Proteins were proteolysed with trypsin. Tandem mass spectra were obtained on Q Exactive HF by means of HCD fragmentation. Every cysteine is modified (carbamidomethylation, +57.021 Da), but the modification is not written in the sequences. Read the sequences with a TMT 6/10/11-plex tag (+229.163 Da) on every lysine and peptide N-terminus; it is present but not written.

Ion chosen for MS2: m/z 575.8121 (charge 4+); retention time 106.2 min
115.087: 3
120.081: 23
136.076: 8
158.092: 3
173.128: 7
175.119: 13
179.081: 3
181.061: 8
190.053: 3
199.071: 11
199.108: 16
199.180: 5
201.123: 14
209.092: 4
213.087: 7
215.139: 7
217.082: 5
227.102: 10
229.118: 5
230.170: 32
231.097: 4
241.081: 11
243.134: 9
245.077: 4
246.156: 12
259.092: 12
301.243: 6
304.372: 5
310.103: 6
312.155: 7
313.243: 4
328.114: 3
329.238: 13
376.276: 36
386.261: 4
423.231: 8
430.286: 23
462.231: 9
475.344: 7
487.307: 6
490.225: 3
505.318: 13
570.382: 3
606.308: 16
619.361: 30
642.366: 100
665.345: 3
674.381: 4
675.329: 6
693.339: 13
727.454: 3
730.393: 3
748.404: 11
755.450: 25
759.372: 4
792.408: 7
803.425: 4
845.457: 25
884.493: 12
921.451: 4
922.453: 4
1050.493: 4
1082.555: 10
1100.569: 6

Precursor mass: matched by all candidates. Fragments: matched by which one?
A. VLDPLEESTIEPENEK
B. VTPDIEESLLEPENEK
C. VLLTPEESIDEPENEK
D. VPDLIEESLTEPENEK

B - VTPDIEESLLEPENEK. The number of matched b and y ions is 7 for A, 12 for B, 7 for C and 7 for D.

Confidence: 99%
Ion assignments: internal SL-CO (173.128), internal ES-H2O (199.071), internal TP (199.108), internal SL (201.123), internal EP-H2O (209.092), internal PD (213.087), internal IE-CO (215.139), internal ES (217.082), internal EP (227.102), internal DI (229.118), whole tag (230.170), internal EE-CO (231.097), internal EE-H2O (241.081), internal IE (243.134), internal EE (259.092), a1 (301.243), b1 (329.238), y1 (376.276), y5 2+ (423.231), b2 (430.286), y2-H2O (487.307), y2 (505.318), y3 (619.361), b4 (642.366), a5 (727.454), y4-H2O (730.393), y4 (748.404), b5 (755.450), y5 (845.457), b6 (884.493), b8-H2O (1082.555), b8 (1100.569)